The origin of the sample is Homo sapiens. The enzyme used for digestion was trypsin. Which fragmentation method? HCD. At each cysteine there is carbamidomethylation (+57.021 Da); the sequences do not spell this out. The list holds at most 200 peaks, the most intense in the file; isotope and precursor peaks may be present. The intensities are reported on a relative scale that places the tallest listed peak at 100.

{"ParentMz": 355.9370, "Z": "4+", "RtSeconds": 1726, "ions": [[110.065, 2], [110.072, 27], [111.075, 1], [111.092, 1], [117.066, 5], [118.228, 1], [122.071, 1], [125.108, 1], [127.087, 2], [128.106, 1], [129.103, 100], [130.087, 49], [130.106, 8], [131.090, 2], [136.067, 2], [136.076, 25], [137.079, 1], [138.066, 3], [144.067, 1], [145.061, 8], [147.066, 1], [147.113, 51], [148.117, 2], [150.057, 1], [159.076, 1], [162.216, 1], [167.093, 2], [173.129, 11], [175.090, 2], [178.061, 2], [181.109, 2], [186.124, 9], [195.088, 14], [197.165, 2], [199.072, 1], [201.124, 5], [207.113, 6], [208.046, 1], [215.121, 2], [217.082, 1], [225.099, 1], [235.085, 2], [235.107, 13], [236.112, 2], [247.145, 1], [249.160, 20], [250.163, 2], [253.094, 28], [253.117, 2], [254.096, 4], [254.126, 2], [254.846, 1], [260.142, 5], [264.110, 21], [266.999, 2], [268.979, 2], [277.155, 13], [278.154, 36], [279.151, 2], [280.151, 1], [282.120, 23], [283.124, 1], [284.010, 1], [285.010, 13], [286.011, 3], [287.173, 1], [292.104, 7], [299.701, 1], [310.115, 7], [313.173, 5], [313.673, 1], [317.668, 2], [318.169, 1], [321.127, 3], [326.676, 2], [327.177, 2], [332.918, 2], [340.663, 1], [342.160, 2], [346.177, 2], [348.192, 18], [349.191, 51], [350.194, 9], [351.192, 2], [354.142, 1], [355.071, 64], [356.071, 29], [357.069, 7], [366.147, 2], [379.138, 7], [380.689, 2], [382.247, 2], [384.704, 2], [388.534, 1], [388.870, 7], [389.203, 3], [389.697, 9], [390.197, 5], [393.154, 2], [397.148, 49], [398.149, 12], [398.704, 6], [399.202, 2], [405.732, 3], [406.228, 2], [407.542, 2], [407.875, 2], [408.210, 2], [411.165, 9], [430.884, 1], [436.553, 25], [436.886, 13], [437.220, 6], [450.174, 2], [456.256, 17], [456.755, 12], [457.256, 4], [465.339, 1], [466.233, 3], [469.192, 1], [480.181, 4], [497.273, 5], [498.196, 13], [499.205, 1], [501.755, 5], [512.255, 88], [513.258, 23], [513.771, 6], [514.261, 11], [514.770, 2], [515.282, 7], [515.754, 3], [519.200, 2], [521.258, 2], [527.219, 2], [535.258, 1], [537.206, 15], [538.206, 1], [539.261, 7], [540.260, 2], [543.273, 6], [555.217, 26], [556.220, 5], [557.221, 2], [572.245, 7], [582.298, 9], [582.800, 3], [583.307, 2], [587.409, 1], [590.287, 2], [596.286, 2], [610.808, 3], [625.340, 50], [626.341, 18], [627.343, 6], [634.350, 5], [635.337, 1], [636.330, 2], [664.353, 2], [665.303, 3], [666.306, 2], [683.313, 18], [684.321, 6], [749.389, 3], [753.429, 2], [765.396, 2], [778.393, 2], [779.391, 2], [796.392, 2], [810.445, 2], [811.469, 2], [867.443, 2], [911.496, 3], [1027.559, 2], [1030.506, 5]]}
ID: ISGHDTGKLYAMK [99%]
Modified residues: none
Calculated monoisotopic mass: 1419.7180 Da
Share of listed intensity explained: 72%
Backbone bonds with an ion: 12 of 12
Protein's organism: Homo sapiens
Observed mass: 1419.719 Da
Residues the ladder does not order: none
Fragment matches: 147.113 -> y1 +K, 278.154 -> y2 +M, 349.191 -> y3 +A, 512.255 -> y4 +Y, 625.340 -> y5 +L, 313.173 -> y5^2, 753.429 -> y6 +K, 405.732 -> y7^2 +G, 911.496 -> y8 +T, 456.256 -> y8^2, 513.771 -> y9^2 +D, 582.298 -> y10^2 +H, 388.534 -> y10^3, 610.808 -> y11^2 +G, 407.542 -> y11^3, 436.553 -> y12^3 +S, 201.124 -> b2 +IS, 796.392 -> b8, 398.704 -> b8^2, 129.103 -> y1-H2O, 130.087 -> y1-NH3, 260.142 -> y2-H2O, 778.393 -> b8-H2O, 389.697 -> b8-H2O^2, 173.129 -> a2, 117.066 -> SG-CO internal, 145.061 -> SG internal, 159.076 -> TG internal, 167.093 -> GH-CO internal, 186.124 -> GK internal, 195.088 -> GH internal, 199.072 -> DT-H2O internal, 207.113 -> YA-CO internal, 217.082 -> DT internal, 225.099 -> HD-CO internal, 235.107 -> YA internal, 249.160 -> LY-CO internal, 253.094 -> HD internal, 264.110 -> SGH-H2O internal, 277.155 -> LY internal, 282.120 -> SGH internal, 287.173 -> TGK internal, 310.115 -> GHD internal, 348.192 -> LYA internal, 354.142 -> HDT internal, 366.147 -> YAM internal, 397.148 -> SGHD internal, 411.165 -> GHDT internal, 110.072 -> imm. H, 136.076 -> imm. Y, 111.075 -> imm. H isotope, 130.106 -> y1-H2O isotope, 131.090 -> y1-NH3 isotope, 137.079 -> imm. Y isotope, 148.117 -> y1 isotope, 236.112 -> YA internal isotope, 250.163 -> LY-CO internal isotope, 254.096 -> HD internal isotope, 283.124 -> SGH internal isotope, 313.673 -> y5^2 isotope, 350.194 -> y3 isotope, 390.197 -> b8-H2O^2 isotope, 398.149 -> SGHD internal isotope, 407.875 -> y11^3 isotope, 408.210 -> y11^3 2nd isotope, 436.886 -> y12^3 isotope, 437.220 -> y12^3 2nd isotope, 456.755 -> y8^2 isotope, 457.256 -> y8^2 2nd isotope, 513.258 -> y4 isotope, 514.261 -> y4 2nd isotope, 582.800 -> y10^2 isotope, 626.341 -> y5 isotope, 627.343 -> y5 2nd isotope, 779.391 -> b8-H2O isotope